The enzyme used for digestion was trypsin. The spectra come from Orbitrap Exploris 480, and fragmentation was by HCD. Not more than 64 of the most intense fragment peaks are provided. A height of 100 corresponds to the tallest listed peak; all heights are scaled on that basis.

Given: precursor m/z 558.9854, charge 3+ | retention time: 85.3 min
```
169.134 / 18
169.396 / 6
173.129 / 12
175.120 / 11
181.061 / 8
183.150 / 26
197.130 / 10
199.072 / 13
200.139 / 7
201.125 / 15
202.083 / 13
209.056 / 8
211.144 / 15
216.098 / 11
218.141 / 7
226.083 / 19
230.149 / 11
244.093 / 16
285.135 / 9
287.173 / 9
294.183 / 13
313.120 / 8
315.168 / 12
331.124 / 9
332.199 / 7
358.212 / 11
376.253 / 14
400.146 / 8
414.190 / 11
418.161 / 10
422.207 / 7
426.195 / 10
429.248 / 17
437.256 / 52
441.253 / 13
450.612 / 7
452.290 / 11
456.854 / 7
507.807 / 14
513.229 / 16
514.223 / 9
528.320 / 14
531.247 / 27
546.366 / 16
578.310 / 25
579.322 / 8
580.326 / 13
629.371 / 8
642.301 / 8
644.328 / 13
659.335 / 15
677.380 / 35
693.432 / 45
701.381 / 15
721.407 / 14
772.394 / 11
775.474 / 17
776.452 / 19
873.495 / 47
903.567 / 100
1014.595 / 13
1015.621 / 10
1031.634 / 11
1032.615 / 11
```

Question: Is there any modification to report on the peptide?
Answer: Modifications to report: none.

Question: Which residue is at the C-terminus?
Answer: K, lysine.

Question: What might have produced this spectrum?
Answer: LSESNIQPIFAVTKK 99%

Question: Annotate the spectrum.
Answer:
173.129	a2
201.125	b2
315.168	SNI internal
331.124	ESN internal
332.199	IFA internal
358.212	PIF internal
376.253	y3
418.161	SESN internal
452.290	y8 2+
507.807	y9-NH3 2+
513.229	b5-H2O
514.223	b5-NH3
528.320	PIFAV internal
531.247	b5
546.366	y5
629.371	PIFAVT internal
644.328	b6
693.432	y6
772.394	b7
903.567	y8
1014.595	y9-NH3
1031.634	y9

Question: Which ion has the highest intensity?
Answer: The identity of the m/z 903.567 peak is y8: the last 8 residues (PIFAVTKK), charge 1+.